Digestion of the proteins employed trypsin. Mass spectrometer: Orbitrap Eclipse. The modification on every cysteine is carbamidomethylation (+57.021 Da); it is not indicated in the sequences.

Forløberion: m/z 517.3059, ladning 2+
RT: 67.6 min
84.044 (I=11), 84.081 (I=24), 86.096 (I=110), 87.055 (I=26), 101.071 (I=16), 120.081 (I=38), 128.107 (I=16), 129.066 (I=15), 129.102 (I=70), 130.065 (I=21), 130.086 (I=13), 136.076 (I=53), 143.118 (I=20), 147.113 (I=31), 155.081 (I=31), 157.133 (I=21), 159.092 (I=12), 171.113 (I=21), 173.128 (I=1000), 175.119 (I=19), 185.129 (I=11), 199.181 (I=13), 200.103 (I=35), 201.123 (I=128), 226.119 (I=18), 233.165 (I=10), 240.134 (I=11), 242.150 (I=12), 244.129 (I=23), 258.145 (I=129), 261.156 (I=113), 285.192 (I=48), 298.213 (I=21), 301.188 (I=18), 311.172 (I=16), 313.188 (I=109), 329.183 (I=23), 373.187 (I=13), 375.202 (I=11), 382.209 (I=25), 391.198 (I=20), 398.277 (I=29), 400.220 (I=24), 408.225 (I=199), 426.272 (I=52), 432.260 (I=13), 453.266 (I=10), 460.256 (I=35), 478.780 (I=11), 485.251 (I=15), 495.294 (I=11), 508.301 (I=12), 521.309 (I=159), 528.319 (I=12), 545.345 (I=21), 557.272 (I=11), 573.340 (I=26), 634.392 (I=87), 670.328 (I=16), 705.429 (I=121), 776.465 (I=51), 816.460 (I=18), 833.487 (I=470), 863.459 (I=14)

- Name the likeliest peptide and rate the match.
  1) SLGAAIIFNK [99%]

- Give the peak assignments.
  {"147.11": "y1", "261.16": "y2", "408.23": "y3", "521.31": "y4", "634.39": "y5", "705.43": "y6", "776.47": "y7", "833.49": "y8", "201.12": "b2", "258.15": "b3", "329.18": "b4", "400.22": "b5", "129.10": "y1-H2O", "130.09": "y1-NH3", "244.13": "y2-NH3", "391.20": "y3-NH3", "816.46": "y8-NH3", "240.13": "b3-H2O", "311.17": "b4-H2O", "382.21": "b5-H2O", "495.29": "b6-H2O", "173.13": "a2", "301.19": "a4", "508.30": "p-H2O²⁺", "101.07": "int(GA-CO)", "129.07": "int(GA)", "143.12": "int(LG-CO)", "157.13": "int(AI-CO)", "171.11": "int(LG)", "185.13": "int(AI)", "200.10": "int(GAA)", "242.15": "int(LGA)", "298.21": "int(AII)", "313.19": "int(LGAA)", "375.20": "int(IFN)", "84.08": "imm(K-NH3)", "86.10": "imm(L/I)", "87.06": "imm(N)", "120.08": "imm(F)"}

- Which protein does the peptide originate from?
  PIP1-2 (PIP1-2, W0M5A8, Pisum sativum), residues 243 to 252; it is shared, with other genes numbering 1.

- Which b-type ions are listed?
  b2, b3, b4 and b5.

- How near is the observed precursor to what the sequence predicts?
  +0.5 ppm, based on a calculated m/z of 517.3057.